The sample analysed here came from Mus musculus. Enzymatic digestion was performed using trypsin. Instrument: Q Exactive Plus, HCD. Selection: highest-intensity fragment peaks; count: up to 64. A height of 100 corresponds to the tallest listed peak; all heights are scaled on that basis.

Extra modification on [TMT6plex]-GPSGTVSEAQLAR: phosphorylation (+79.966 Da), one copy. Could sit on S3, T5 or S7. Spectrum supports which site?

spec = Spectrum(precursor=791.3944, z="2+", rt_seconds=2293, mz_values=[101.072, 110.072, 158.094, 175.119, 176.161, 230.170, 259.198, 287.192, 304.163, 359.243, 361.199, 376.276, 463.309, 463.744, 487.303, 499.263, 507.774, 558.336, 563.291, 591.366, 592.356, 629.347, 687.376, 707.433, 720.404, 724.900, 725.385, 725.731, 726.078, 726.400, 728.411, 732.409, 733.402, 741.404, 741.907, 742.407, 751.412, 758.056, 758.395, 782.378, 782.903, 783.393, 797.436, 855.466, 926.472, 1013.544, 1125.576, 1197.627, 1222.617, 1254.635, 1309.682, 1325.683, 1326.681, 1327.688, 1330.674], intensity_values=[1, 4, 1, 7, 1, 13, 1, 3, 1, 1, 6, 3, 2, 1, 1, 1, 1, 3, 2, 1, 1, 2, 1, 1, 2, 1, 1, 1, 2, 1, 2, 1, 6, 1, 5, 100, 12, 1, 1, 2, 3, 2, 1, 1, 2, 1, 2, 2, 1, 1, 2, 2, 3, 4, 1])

Modified at S7: [TMT6plex]-GPSGTVS[Phospho]EAQLAR. Modification at S7 explains b5 at 629.347 and b6 at 728.411; modification at T5 does not. There is a fit between b5 at 629.347 and b6 at 728.411 and S7, and none between b5 at 629.347 and b6 at 728.411 and S3.

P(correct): 99%
Labelled peaks:
  175.119 y1
  359.243 y3
  487.303 y4
  558.336 y5
  687.376 y6
  287.192 b1
  629.347 b5
  728.411 b6
  158.094 y1-NH3
  855.466 y8-H3PO4
  1013.544 y10-H3PO4
  1197.627 y12-H3PO4
  797.436 b7-H3PO4
  926.472 b8-H3PO4
  1125.576 b10-H3PO4
  1309.682 b12-H3PO4
  259.198 a1
  742.407 precursor-H3PO4^2
  782.378 precursor-H2O^2
  101.072 imm Q
  230.170 tag ion